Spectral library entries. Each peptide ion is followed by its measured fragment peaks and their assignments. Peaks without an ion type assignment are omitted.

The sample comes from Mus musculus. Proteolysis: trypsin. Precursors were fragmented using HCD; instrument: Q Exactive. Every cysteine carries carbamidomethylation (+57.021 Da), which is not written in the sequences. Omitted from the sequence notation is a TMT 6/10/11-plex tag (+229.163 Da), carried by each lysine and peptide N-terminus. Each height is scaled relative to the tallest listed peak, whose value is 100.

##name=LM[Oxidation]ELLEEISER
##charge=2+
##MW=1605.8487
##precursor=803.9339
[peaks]
102.055, 5.5 "immonium E"
158.093, 9.9 "y1-NH3"
175.119, 44.9 "y1"
230.170, 100.0 "intact tag"
315.260, 31.9 "a1"
343.255, 24.9 "b1"
374.167, 6.9 "y3-NH3"
426.292, 10.0 "b2-CH4SO"
504.278, 23.8 "y4"
555.334, 25.1 "b3-CH4SO"
633.320, 15.4 "y5"
668.419, 18.6 "b4-CH4SO"
732.417, 5.4 "b4"
771.933, 54.3 "precursor-CH4SO 2+"
772.434, 72.5 "precursor-CH4SO 2+ isotope"
781.502, 13.5 "b5-CH4SO"
875.448, 6.2 "y7"
910.545, 13.4 "b6-CH4SO"
988.530, 9.5 "y8"
1039.589, 14.2 "b7-CH4SO"
1200.613, 11.8 "y10-CH4SO"
1201.614, 12.9 "y10-CH4SO isotope"
ID confidence: firm